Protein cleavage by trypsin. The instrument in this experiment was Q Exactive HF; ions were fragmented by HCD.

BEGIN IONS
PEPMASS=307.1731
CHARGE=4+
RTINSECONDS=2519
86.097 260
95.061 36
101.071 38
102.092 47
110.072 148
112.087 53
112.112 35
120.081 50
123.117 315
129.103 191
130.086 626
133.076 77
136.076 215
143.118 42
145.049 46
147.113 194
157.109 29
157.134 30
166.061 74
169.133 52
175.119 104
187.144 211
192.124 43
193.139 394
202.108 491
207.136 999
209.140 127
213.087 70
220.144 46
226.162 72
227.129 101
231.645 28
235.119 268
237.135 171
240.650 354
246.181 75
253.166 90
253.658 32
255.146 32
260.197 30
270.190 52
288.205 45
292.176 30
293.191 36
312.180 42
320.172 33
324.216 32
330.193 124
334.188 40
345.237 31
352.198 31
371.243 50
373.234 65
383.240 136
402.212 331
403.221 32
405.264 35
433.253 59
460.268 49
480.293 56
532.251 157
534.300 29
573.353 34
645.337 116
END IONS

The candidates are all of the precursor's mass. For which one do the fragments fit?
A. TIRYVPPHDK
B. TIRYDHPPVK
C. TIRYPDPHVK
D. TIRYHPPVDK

It's C: TIRYPDPHVK. b and y ions with a match: 3 for A, 4 for B, 8 for C and 3 for D.

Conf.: secure, 99%
Assigned peaks:
- y1, 147.113
- y2, 246.181
- y3, 383.240
- y3^2, 192.124
- y4, 480.293
- y4^2, 240.650
- b3, 371.243
- b4, 534.300
- y1-H2O, 129.103
- y1-NH3, 130.086
- a2, 187.144
- internal PHV, 334.188
- internal IRY, 433.253
- internal RYPD, 532.251
- imm. L/I, 86.097
- imm. H, 110.072
- imm. R-NH3, 112.087
- imm. Y, 136.076